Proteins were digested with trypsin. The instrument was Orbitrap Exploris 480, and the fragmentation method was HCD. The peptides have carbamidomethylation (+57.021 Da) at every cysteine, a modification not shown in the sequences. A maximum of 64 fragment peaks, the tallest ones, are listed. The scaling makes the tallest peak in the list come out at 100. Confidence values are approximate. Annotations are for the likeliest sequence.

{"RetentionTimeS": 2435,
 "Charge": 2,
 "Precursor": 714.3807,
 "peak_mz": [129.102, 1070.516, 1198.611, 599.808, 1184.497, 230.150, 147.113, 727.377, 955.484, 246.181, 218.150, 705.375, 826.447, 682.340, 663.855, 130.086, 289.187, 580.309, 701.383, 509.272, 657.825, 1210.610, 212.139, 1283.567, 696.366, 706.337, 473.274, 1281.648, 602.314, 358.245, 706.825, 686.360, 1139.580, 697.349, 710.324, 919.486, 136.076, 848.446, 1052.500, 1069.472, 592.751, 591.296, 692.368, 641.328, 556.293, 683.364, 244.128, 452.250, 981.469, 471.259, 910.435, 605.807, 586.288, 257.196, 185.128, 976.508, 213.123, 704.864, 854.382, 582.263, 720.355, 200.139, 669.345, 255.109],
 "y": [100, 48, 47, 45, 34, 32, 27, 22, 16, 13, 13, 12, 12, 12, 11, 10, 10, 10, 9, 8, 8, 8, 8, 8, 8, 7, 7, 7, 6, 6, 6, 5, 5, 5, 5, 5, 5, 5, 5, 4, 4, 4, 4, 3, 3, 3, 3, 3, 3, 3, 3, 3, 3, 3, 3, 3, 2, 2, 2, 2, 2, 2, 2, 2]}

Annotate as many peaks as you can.
129.10 (y1-H2O), 130.09 (y1-NH3), 136.08 (imm Y), 147.11 (y1), 200.14 (y2-H2O), 212.14 (b2-H2O), 213.12 (b2-NH3), 218.15 (y2), 230.15 (b2), 244.13 (int KD), 257.20 (int KK), 289.19 (y3), 358.25 (b3), 452.25 (y4), 473.27 (b4), 509.27 (y5), 580.31 (y6), 591.30 (y11-NH3^2+), 599.81 (y11^2+), 602.31 (b5), 605.81 (b11^2+), 641.33 (b12^2+), 663.86 (y12^2+), 701.38 (b6), 705.38 (prec-H2O^2+), 727.38 (y7), 826.45 (y8), 848.45 (b7), 919.49 (b8), 955.48 (y9), 976.51 (b9), 1052.50 (y10-H2O), 1070.52 (y10), 1139.58 (b10), 1198.61 (y11), 1210.61 (b11), 1281.65 (b12)

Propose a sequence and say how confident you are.
  TKKDEVFAGYAAK	very strong, 99%
Probably mixed in: DRYFQSGTNDVK [z=2] - 246.18 (y2), 582.26 (b4), 710.32 (b5), 720.36 (y7), 854.38 (b7), 1069.47 (b9), 1184.50 (b10), 1283.57 (b11)